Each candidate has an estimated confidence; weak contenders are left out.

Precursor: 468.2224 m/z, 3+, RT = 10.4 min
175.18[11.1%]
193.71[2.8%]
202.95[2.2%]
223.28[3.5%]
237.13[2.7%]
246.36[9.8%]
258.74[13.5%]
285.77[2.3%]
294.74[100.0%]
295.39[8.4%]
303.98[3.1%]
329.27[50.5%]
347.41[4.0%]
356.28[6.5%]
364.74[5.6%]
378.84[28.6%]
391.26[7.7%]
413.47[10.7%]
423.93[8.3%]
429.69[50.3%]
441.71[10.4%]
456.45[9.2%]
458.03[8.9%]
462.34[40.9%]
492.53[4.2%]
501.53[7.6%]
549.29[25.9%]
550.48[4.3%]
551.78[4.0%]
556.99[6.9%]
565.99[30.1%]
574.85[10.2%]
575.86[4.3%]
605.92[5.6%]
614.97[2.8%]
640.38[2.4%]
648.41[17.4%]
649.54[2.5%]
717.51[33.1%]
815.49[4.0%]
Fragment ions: 175.18 y1; 458.03 b8^2+; 614.97 b11^2+; 462.34 p-18^3+
Plausible peptides:
* (+42.01)-MDETSPLVSPER	0.55

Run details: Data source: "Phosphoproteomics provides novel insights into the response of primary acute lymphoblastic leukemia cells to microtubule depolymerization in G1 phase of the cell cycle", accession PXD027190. This sample is of Homo sapiens origin. The sample was digested using trypsin. What were the spectra measured on? Orbitrap Fusion Lumos. Fragments were measured at unit resolution, so match them within 0.5 m/z.